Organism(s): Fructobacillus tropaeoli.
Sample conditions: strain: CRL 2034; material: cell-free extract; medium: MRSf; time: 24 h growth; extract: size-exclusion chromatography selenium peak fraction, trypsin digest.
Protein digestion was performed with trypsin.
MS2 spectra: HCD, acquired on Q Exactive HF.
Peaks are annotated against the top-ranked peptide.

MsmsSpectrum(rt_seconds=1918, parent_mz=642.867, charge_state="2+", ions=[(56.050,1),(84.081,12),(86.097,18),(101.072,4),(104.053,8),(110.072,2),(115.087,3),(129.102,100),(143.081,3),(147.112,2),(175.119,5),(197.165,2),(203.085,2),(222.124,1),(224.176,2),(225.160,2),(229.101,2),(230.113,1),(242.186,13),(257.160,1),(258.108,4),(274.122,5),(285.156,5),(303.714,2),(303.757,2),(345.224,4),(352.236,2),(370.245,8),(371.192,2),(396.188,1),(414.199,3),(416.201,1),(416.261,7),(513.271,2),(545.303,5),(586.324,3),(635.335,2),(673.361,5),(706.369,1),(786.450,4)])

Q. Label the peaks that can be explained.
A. 175.12 -> y1 | 345.22 -> y3 | 416.26 -> y4 | 545.30 -> y5 | 673.36 -> y6 | 786.45 -> y7 | 586.32 -> y10^2 | 242.19 -> b2 | 370.25 -> b3 | 513.27 -> y9-H2O^2 | 224.18 -> b2-H2O | 225.16 -> b2-NH3 | 352.24 -> b3-H2O | 258.11 -> internal EAG | 371.19 -> internal QEL | 84.08 -> K-NH3 immonium | 86.10 -> L/I immonium | 101.07 -> Q immonium

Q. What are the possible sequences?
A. IKQELQEAGLR
Confidence: 0.99
Not ruled out: -

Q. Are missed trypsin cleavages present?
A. 1 found, after K2.

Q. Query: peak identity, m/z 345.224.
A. The peak at m/z 345.224 is y3: the last 3 residues (GLR), charge 1+.

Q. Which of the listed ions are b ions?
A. b2 and b3.

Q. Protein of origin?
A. Threonine--tRNA ligase (thrS, A0A3F3GWV5), residues 570 to 580.